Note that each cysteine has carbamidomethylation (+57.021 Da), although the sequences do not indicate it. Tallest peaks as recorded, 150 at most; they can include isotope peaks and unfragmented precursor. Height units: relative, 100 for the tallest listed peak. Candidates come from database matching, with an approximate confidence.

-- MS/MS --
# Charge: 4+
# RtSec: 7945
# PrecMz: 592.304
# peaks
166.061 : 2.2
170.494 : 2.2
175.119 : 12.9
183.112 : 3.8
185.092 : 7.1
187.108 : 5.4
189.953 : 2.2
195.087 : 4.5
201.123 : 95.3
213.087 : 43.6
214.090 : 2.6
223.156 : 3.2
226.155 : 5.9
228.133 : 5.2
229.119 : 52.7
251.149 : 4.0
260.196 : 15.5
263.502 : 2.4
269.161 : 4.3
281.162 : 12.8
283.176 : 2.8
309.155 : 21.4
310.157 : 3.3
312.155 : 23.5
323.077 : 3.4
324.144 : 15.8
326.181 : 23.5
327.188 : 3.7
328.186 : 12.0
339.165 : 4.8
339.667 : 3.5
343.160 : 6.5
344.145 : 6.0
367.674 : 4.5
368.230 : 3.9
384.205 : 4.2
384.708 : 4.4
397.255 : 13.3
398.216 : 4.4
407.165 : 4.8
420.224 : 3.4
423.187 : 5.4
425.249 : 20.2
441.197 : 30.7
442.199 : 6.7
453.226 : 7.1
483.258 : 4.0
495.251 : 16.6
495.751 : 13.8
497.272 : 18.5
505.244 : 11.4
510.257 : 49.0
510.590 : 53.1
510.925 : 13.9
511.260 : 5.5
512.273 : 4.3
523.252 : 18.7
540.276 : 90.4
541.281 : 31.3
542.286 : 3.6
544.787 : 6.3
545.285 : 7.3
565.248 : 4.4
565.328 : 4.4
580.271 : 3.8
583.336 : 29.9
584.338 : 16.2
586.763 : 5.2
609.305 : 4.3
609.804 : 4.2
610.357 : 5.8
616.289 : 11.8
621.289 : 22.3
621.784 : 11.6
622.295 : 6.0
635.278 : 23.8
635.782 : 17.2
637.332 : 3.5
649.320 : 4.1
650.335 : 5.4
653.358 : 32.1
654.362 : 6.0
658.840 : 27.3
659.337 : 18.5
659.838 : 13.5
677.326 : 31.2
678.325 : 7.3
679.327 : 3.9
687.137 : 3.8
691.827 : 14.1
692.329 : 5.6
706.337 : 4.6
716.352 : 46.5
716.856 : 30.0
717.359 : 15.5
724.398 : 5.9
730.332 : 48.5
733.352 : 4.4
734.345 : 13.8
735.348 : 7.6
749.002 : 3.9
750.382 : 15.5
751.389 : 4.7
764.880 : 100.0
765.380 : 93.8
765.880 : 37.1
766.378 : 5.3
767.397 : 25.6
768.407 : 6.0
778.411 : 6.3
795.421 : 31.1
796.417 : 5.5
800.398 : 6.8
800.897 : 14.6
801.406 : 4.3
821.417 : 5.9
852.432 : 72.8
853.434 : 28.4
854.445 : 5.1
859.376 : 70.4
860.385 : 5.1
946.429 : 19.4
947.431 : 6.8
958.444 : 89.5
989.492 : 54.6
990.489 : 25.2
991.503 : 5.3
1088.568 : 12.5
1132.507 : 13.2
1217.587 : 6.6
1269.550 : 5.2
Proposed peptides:
#1 [Carbamyl]-GPKVDINAPDVEVHGPDWHLK - 99%
Elemental formula: C106H160N30O32
Calculated monoisotopic mass: 2365.1815 Da
Share of listed intensity explained: 71%
Source protein: Neuroblast differentiation-associated protein AHNAK (AHNAK, Q09666)
Location: 1489-1509
Organism: Homo sapiens
Neutral mass: 2365.187 Da
Order not shown by the fragments: G1-K3, P16-D17, L20-K21
Assigned peaks:
| m/z | ion |
|---|---|
| 185.092 | int(PD-CO) |
| 195.087 | int(HG) |
| 201.123 | int(DI-CO) |
| 213.087 | int(PD) |
| 214.090 | int(PD) 13C |
| 223.156 | int(HL-CO) |
| 226.155 | int(PK) |
| 228.133 | int(IN) |
| 229.119 | int(DI) |
| 251.149 | int(HL) |
| 260.196 | y2 |
| 309.155 | b3-NH3 |
| 310.157 | b3-NH3 13C |
| 312.155 | int(PDV) |
| 324.144 | int(WH) |
| 326.181 | b3 |
| 327.188 | b3 13C |
| 328.186 | int(VDI) |
| 343.160 | int(DIN) |
| 344.145 | int(DVE) |
| 384.205 | b7(2+) |
| 397.255 | y3 |
| 407.165 | int(HGPD) |
| 425.249 | b4 |
| 441.197 | int(PDVE) |
| 442.199 | int(PDVE) 13C |
| 495.251 | y8(2+) |
| 495.751 | y8(2+) 13C |
| 510.257 | y13(3+) |
| 510.590 | y13(3+) 13C |
| 510.925 | y13(3+) 13C2 |
| 511.260 | y13(3+) 13C3 |
| 523.252 | b5-NH3 |
| 540.276 | b5 |
| 541.281 | b5 13C |
| 542.286 | b5 13C2 |
| 544.787 | y9(2+) |
| 545.285 | y9(2+) 13C |
| 583.336 | y4 |
| 584.338 | y4 13C |
| 609.305 | y10(2+) |
| 609.804 | y10(2+) 13C |
| 653.358 | b6 |
| 654.362 | b6 13C |
| 658.840 | y11(2+) |
| 659.337 | y11(2+) 13C |
| 659.838 | y11(2+) 13C2 |
| 677.326 | int(PDVEVH) |
| 678.325 | int(PDVEVH) 13C |
| 679.327 | int(PDVEVH) 13C2 |
| 716.352 | y12(2+) |
| 716.856 | y12(2+) 13C |
| 717.359 | y12(2+) 13C2 |
| 750.382 | b7-NH3 |
| 751.389 | b7-NH3 13C |
| 764.880 | y13(2+) |
| 765.380 | y13(2+) 13C |
| 765.880 | y13(2+) 13C2 |
| 766.378 | y13(2+) 13C3 |
| 767.397 | b7 |
| 768.407 | b7 13C |
| 795.421 | y6 |
| 800.398 | y14(2+) |
| 821.417 | b8-NH3 |
| 852.432 | y7 |
| 853.434 | y7 13C |
| 854.445 | y7 13C2 |
| 989.492 | y8 |
| 990.489 | y8 13C |
| 1088.568 | y9 |

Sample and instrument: The biological material was derived from Homo sapiens. Conditions of this sample: strain: LoVo. Protease for the digest: trypsin. Frag. method: HCD.